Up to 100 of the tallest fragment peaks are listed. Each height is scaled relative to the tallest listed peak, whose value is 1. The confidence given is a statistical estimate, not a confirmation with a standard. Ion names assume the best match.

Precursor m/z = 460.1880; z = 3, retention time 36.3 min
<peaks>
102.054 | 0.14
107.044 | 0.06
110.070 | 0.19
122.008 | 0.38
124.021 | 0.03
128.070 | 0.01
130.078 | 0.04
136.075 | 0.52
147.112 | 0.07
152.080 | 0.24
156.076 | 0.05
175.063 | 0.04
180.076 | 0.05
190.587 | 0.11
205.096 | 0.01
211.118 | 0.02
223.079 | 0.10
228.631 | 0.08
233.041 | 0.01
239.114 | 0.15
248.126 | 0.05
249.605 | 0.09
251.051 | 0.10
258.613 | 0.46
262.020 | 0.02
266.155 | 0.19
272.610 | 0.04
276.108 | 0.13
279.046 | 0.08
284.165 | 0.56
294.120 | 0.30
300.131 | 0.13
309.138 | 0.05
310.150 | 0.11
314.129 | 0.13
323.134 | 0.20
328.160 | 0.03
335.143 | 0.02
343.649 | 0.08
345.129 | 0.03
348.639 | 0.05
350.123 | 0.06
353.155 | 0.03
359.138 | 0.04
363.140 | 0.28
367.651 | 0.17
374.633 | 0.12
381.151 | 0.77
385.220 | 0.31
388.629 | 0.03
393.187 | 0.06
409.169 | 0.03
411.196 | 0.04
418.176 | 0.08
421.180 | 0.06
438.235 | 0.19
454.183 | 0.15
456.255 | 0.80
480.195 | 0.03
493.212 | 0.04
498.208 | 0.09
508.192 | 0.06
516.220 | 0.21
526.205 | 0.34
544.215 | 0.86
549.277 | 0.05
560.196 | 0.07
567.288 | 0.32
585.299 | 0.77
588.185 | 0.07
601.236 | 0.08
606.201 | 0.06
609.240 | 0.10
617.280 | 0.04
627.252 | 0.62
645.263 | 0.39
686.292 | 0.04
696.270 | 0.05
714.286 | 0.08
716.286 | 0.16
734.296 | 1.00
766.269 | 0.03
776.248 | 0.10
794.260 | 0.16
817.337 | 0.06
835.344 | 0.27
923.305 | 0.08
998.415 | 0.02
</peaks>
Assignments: 147.11 is y1, 385.22 is y3, 456.26 is y4, 228.63 is y4++, 585.30 is y5, 734.30 is y6, 367.65 is y6++, 835.34 is y7, 418.18 is y7++, 998.42 is y8, 180.08 is b1, 294.12 is b2, 381.15 is b3, 544.22 is b4, 272.61 is b4++, 645.26 is b5, 323.13 is b5++, 794.26 is b6, 923.31 is b7, 567.29 is y5-H2O, 716.29 is y6-H2O, 359.14 is y6-NH3++, 817.34 is y7-H2O, 409.17 is y7-H2O++, 276.11 is b2-H2O, 363.14 is b3-H2O, 526.21 is b4-H2O, 627.25 is b5-H2O, 314.13 is b5-H2O++, 776.25 is b6-H2O, 388.63 is b6-H2O++, 152.08 is a1, 353.16 is a3, 516.22 is a4, 766.27 is a6, 454.18 is parent-H2O+++, 211.12 is int. TH-CO, 233.04 is int. TC[+45.9877]-H2O, 239.11 is int. TH, 251.05 is int. TC[+45.9877], 279.05 is int. C[+45.9877]E, 310.15 is int. ATH, 102.05 is immonium E, 110.07 is immonium H, 136.08 is immonium Y
Best hit: [+42.0106]-HNSYTC[+45.9877]EATHK, probable, 90%
Modified residues: acetylation on the N-terminus and methylthio (MMTS) blocking on C6 | Theoretical neutral mass: 1377.5442 Da | Mass error: -1.4 ppm | Share of listed intensity explained: 73% | Precursor neutral mass: 1377.542 Da | Residues whose order the peaks leave open: T9-H10

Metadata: Digestion protease: trypsin. Acquisition was done on LTQ Orbitrap Elite.